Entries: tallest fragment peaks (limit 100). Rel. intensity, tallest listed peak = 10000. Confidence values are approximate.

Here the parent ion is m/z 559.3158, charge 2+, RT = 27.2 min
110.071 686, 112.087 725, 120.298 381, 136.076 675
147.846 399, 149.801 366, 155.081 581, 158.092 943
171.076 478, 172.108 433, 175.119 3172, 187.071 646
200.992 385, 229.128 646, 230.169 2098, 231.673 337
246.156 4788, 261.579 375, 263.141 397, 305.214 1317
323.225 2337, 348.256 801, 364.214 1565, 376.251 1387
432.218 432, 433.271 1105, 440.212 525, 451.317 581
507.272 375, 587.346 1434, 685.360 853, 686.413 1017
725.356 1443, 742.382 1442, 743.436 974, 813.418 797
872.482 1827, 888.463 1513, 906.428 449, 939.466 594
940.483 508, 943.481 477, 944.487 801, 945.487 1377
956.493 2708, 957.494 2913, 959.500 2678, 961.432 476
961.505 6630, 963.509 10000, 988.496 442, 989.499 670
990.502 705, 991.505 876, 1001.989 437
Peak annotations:
- y1, 175.119
- y2, 246.156
- y4, 432.218
- y7, 685.360
- y8, 742.382
- b1, 376.251
- b2, 433.271
- b4, 587.346
- b5, 686.413
- b6, 743.436
- b7, 872.482
- y1-NH3, 158.092
- y2-NH3, 229.128
- y8-NH3, 725.356
- a1, 348.256
- internal-PGVGE, 440.212
- imm. R-NH3, 112.087
- cleaved tag, 305.214
Possible peptides:
1. (tmtpro)-AGPGVGEAR (prob. 99%)
Chemical formula: C41[13C]7H81N13[15N]2O15; Theoretical neutral mass: 1116.6212 Da; Mass error: -3.7 ppm; Bond coverage: 7 of 8; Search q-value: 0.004; Protein match: Coiled-coil domain-containing protein 8 (CCDC8, Q9H0W5); Taxon: Homo sapiens; Order not fixed by the main ion series: P3-G4

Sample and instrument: The biological material was derived from Homo sapiens. Peptides were produced with trypsin as the protease. Tandem mass spectra were obtained on Orbitrap Exploris 480 by means of HCD fragmentation.